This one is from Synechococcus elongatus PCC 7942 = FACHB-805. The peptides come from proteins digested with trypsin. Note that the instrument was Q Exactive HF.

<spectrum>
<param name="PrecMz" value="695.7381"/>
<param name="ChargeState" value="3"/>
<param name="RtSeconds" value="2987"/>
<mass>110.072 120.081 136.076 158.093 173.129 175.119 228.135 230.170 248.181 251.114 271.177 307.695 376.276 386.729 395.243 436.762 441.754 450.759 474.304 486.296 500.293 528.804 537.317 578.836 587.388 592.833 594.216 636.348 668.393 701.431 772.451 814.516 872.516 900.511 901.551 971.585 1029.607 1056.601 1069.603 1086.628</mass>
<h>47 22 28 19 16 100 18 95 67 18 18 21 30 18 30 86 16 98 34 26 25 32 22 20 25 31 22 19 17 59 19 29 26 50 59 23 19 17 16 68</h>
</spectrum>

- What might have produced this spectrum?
  [+229.1629]-RVEASQVGQSLNLSVIR, 0.99

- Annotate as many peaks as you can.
  158.09 [y1-NH3] | 175.12 [y1] | 228.14 [internal QV] | 230.17 [tag ion] | 271.18 [y2-NH3] | 307.70 [b3^2] | 386.73 [b5^2] | 441.75 [b6-H2O^2] | 450.76 [b6^2] | 474.30 [y4] | 500.29 [b7^2] | 528.80 [b8^2] | 587.39 [y5] | 592.83 [b9^2] | 636.35 [b10^2] | 668.39 [b4-NH3] | 701.43 [y6] | 772.45 [b5] | 814.52 [y7] | 872.52 [a6] | 900.51 [b6] | 901.55 [y8] | 1029.61 [y9] | 1056.60 [b8] | 1069.60 [y10-NH3] | 1086.63 [y10]

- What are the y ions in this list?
  y1, y4, y5, y6, y7, y8, y9 and y10.

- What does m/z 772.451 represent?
  Assignment for m/z 772.451: b5, i.e. the first 5 residues (RVEAS), charge 1+.

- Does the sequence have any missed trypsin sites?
  1: after R1.